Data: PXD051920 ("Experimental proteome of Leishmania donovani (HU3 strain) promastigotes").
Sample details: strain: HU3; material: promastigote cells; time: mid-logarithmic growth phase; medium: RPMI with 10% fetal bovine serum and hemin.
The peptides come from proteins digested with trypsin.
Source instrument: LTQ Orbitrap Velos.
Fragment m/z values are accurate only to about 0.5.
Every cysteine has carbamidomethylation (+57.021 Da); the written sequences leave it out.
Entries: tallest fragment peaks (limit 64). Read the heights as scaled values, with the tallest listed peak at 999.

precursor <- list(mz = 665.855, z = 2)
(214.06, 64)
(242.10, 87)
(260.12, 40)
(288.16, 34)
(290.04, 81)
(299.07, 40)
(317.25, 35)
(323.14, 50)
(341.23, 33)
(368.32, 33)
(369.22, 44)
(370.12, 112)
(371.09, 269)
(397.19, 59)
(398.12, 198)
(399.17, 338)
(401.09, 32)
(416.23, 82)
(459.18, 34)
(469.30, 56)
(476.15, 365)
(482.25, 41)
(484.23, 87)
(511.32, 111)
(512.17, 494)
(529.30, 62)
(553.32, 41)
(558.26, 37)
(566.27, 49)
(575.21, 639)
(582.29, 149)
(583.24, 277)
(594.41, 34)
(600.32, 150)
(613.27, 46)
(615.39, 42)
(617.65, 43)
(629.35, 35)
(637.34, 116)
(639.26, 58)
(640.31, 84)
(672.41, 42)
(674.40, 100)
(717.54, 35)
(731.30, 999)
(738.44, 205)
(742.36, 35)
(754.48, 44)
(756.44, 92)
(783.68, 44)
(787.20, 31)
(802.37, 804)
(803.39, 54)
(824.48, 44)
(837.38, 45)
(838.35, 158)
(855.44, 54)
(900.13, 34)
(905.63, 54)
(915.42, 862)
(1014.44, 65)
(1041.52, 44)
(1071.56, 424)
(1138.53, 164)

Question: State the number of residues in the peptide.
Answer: 12 residues in total.

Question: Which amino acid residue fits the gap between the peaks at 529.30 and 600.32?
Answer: Taking the difference yields 71.02, in agreement with alanine (A), residue mass 71.04.

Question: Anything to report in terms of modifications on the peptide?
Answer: No modifications to list.

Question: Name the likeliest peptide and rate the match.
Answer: QMGVLAGVVWDR [secure]

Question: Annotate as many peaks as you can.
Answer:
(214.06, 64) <?>
(242.10, 87) <b2-H2O>
(260.12, 40) <b2>
(288.16, 34) <?>
(290.04, 81) <y2>
(299.07, 40) <b3-H2O>
(317.25, 35) <?>
(323.14, 50) <?>
(341.23, 33) <?>
(368.32, 33) <?>
(369.22, 44) <?>
(370.12, 112) <?>
(371.09, 269) <?>
(397.19, 59) <?>
(398.12, 198) <b4-H2O>
(399.17, 338) <b4-NH3>
(401.09, 32) <?>
(416.23, 82) <b4>
(459.18, 34) <y3-NH3>
(469.30, 56) <?>
(476.15, 365) <y3>
(482.25, 41) <?>
(484.23, 87) <?>
(511.32, 111) <b5-H2O>
(512.17, 494) <b5-NH3>
(529.30, 62) <b5>
(553.32, 41) <?>
(558.26, 37) <y4-NH3>
(566.27, 49) <?>
(575.21, 639) <y4>
(582.29, 149) <b6-H2O>
(583.24, 277) <b6-NH3>
(594.41, 34) <?>
(600.32, 150) <b6>
(613.27, 46) <?>
(615.39, 42) <?>
(617.65, 43) <?>
(629.35, 35) <a7>
(637.34, 116) <?>
(639.26, 58) <b7-H2O>
(640.31, 84) <b7-NH3>
(672.41, 42) <?>
(674.40, 100) <y5>
(717.54, 35) <?>
(731.30, 999) <y6>
(738.44, 205) <b8-H2O>
(742.36, 35) <?>
(754.48, 44) <?>
(756.44, 92) <b8>
(783.68, 44) <?>
(787.20, 31) <?>
(802.37, 804) <y7>
(803.39, 54) <y7+i>
(824.48, 44) <?>
(837.38, 45) <b9-H2O>
(838.35, 158) <b9-NH3>
(855.44, 54) <b9>
(900.13, 34) <?>
(905.63, 54) <?>
(915.42, 862) <y8>
(1014.44, 65) <y9>
(1041.52, 44) <b10>
(1071.56, 424) <y10>
(1138.53, 164) <b11-H2O>

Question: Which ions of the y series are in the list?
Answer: y2, y3, y4, y5, y6, y7, y8, y9 and y10.

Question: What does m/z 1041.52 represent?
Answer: The signal at m/z 1041.52 corresponds to b10, namely the first 10 residues (QMGVLAGVVW), charge 1+.

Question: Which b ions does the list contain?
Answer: b2, b4, b5, b6, b8, b9 and b10.